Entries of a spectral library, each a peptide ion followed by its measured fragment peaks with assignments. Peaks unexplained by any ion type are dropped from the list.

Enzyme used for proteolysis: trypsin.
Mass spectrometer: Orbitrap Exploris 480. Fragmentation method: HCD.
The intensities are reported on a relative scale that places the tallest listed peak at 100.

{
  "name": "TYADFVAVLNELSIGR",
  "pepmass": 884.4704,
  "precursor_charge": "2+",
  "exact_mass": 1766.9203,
  "productMz": [120.08,136.08,175.12,201.12,228.13,232.14,235.11,237.12,244.09,265.12,334.14,336.16,350.13,357.18,432.26,433.17,433.21,451.18,545.34,598.25,679.31,750.35,788.42,901.51,1000.58,1071.61,1170.69,1317.76,1432.79,1503.82],
  "intensity": [40,30,12,10,7,12,8,55,11,36,8,9,12,7,15,8,7,17,13,7,9,7,33,51,40,100,41,18,12,13],
  "assignment": ["imm. F","imm. Y","y(1)","internal-LS","internal-LN","y(2)","internal-YA","a(2)","internal-NE","b(2)","internal-ADF","b(3)","internal-YAD","internal-LNE","y(4)","b(4)-H2O","internal-ADFV","b(4)","y(5)","b(5)","b(6)-H2O","b(7)-H2O","y(7)","y(8)","y(9)","y(10)","y(11)","y(12)","y(13)","y(14)"]
}
Match confidence: near certain